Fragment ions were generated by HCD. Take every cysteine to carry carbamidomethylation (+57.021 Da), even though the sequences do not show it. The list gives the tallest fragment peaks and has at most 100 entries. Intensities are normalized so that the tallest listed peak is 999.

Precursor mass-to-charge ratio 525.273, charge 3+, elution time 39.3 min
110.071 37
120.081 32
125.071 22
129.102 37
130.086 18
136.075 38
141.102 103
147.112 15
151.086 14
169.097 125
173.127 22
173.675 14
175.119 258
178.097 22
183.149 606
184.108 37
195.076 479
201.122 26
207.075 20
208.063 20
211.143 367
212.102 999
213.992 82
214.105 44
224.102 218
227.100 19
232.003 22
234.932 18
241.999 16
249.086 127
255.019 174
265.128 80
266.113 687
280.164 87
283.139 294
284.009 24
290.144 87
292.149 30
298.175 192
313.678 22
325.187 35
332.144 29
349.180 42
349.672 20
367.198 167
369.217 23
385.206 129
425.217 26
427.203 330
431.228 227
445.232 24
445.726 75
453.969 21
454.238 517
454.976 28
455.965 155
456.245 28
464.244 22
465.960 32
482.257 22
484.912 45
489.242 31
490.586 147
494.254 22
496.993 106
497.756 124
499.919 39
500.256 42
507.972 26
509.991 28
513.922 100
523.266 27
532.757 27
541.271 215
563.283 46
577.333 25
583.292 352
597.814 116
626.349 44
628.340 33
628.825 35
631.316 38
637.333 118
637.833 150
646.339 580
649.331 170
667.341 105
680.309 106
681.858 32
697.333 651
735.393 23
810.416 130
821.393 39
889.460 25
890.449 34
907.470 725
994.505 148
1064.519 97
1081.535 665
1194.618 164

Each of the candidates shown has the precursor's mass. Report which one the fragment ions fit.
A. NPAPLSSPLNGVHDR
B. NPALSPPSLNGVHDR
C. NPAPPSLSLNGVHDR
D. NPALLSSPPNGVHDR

It's A: NPAPLSSPLNGVHDR.

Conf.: 99%
Fragment assignments: imm H (110.07), int. PA-CO (141.10), int. PA (169.10), int. LS-CO (173.13), y1 (175.12), int. PL-CO (183.15), a2 (184.11), b2-NH3 (195.08), int. LS (201.12), int. PL (211.14), b2 (212.10), y3++ (214.11), b3-H2O (265.13), b3-NH3 (266.11), int. PLS-H2O (280.16), b3 (283.14), y2 (290.14), y5++ (292.15), int. PLS (298.18), int. PLN (325.19), int. PLSS (385.21), y3 (427.20), y12+++ (431.23), y8-H2O++ (445.23), y8-NH3++ (445.73), y8++ (454.24), int. PLSSP (482.26), y9-NH3++ (489.24), y9++ (497.76), y10-NH3++ (532.76), y10++ (541.27), b6-NH3 (563.28), y5 (583.29), y11++ (597.81), y12-H2O++ (637.33), y12-H2O++ M+1 (637.83), y12++ (646.34), b7-H2O (649.33), b7 (667.34), y6-NH3 (680.31), y13++ (681.86), y6 (697.33), y7 (810.42), y8-H2O (889.46), y8-NH3 (890.45), y8 (907.47), y9 (994.51), y10 (1081.54), y11 (1194.62)